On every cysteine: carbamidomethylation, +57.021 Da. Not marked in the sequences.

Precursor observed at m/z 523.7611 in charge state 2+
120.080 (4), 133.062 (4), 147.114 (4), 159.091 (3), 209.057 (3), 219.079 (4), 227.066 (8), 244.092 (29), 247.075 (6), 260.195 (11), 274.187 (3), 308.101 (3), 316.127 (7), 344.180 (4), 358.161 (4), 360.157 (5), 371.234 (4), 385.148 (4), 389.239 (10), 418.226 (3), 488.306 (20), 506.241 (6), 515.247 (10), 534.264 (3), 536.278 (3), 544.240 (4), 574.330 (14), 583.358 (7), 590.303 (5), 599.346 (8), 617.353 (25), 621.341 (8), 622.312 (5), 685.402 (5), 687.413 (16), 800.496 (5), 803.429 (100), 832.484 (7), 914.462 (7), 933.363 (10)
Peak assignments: 147.11 = y1; 260.20 = y2; 389.24 = y3; 488.31 = y4; 617.35 = y5; 803.43 = y6; 244.09 = b2; 371.23 = y3-H2O; 599.35 = y5-H2O; 914.46 = y7-NH3; 227.07 = b2-NH3; 515.25 = precursor-NH3++; 316.13 = int(WE); 358.16 = int(EVE); 544.24 = int(WEVE); 159.09 = immonium W
First choice: DQWEVELK 99%
Calculated monoisotopic mass: 1045.5080 Da
Precursor error: -0.4 ppm
Intensity explained: 65%
Precursor neutral mass: 1045.508 Da
Order not fixed by the main ion series: D1-Q2

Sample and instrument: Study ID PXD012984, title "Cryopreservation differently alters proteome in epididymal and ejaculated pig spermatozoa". Material from Sus scrofa domesticus was analysed. Sample conditions: material: spermatozoa. Proteins were digested with trypsin. Tandem mass spectra were obtained on TripleTOF 5600.